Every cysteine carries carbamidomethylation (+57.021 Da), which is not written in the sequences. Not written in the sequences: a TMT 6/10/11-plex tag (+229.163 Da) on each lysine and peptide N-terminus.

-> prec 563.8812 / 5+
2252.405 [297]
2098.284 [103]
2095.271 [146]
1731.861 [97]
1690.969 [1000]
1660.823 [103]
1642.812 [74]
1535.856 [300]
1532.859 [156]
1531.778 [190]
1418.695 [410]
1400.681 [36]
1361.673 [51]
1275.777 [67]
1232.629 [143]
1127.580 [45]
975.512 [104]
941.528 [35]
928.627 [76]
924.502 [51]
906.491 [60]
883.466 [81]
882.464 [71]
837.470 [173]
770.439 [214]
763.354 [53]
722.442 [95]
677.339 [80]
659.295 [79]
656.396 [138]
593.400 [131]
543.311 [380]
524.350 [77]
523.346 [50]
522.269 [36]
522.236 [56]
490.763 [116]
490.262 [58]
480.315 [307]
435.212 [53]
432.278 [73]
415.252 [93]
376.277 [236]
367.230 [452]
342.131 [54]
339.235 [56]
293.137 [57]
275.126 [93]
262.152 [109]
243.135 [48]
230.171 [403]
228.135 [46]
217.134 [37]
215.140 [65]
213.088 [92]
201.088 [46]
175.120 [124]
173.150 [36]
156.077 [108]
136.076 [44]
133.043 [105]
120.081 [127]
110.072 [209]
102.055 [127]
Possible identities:
* HILEDSCAELGESKEHMESR (confident, 99%)
Theoretical neutral mass: 2814.3682 Da
Error: +0.5 ppm
Share of listed intensity explained: 43%
Cleavages seen: 16 of 19
Protein match: Splicing regulator SDE2 (SDE2, Q6IQ49)
Location: 292-311
Species: Homo sapiens
Observed mass: 2814.370 Da
Fragment matches: 175.120 is y1; 262.152 is y2; 522.236 is y4; 659.295 is y5; 1232.629 is y8; 1361.673 is y9; 1418.695 is y10; 1531.778 is y11; 1660.823 is y12; 1731.861 is y13; 367.230 is b1; 480.315 is b2; 593.400 is b3; 722.442 is b4; 837.470 is b5; 924.502 is b6; 1127.580 is y7-H2O; 1400.681 is y10-H2O; 1642.812 is y12-H2O; 906.491 is b6-H2O; 339.235 is a1; 102.055 is imm(E); 110.072 is imm(H); 133.043 is imm(C(cam)); 230.171 is tag ion

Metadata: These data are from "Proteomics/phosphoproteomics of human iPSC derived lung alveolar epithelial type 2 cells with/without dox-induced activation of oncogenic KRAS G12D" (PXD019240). Sample species: Homo sapiens. Sample conditions: strain: iPSC line with NKX2-1 GFP and SFTPC tdTomato reporters; material: iPSC-derived alveolar epithelial type 2 cells; genotype: doxycycline-inducible KRAS G12D in AAVS1; extract: whole proteome; tmt mix: doxycycline vs vehicle. Proteolysis: trypsin. Instrument used: Q Exactive HF-X. Multiply charged fragments may be listed at their singly charged m/z, since the data were charge-deconvoluted.